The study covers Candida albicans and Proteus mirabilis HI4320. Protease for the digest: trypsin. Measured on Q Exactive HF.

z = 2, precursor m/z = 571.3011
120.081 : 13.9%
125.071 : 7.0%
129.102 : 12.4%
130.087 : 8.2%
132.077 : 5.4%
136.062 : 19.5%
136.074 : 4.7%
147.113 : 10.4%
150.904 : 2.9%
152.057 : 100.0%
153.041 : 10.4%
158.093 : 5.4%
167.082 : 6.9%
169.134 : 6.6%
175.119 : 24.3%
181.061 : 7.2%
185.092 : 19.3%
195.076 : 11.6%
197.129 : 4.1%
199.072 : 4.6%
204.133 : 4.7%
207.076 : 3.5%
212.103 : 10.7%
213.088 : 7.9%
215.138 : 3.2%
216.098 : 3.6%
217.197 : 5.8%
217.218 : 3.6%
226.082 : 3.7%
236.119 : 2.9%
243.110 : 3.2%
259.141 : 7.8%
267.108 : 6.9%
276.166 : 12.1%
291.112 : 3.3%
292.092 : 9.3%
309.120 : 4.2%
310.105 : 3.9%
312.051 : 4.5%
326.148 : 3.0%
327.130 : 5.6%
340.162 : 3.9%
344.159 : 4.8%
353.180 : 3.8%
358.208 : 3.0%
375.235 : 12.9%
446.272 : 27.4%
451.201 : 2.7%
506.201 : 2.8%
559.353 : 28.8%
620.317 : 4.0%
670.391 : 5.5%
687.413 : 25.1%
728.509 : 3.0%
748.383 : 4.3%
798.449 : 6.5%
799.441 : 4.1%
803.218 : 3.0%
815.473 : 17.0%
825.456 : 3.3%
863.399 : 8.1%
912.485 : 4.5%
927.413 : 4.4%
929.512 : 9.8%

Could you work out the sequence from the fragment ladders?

The precursor ion at m/z 571.3011 carries charge 2+, so its neutral mass is 1140.588 Da.

y series, C-terminal residue first, counted from water plus a proton (19.018):
y1 175.119: +156.101 = R
y2 276.166: +101.047 = T
y3 375.235: +99.069 = V
y4 446.272: +71.037 = A
y5 559.353: +113.081 = L/I
y6 687.413: +128.060 = Q
y7 815.473: +128.060 = Q
y8 929.512: +114.039 = N
Between the last y ion and the whole peptide (MH+): 212.08 = tentatively D + P, order unknown

b ladder (N-terminus first), start = proton (1.007):
b2 213.088: +212.081 = tentatively D + P, order unknown
b3 327.130: +114.042 = N

Reading, N- to C-terminus: [gap 212.081]NQQLAVTR (unresolved stretches are given as masses). Mass does not tell L from I, so L stands for either.

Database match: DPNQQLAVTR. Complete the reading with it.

The gap of 212.081 is DP, calculated 212.080.
Peptide mass: 1140.589 Da (calculated).

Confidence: 99%
Peak identities:
158.09 → y1-17
175.12 → y1
185.09 → a2
195.08 → b2-18
212.10 → internal PN
213.09 → b2
243.11 → internal NQ
259.14 → y2-17
276.17 → y2
309.12 → b3-18
310.11 → b3-17
327.13 → b3
340.16 → internal PNQ
358.21 → y3-17
375.24 → y3
446.27 → y4
559.35 → y5
670.39 → y6-17
687.41 → y6
798.45 → y7-17
815.47 → y7
912.49 → y8-17
929.51 → y8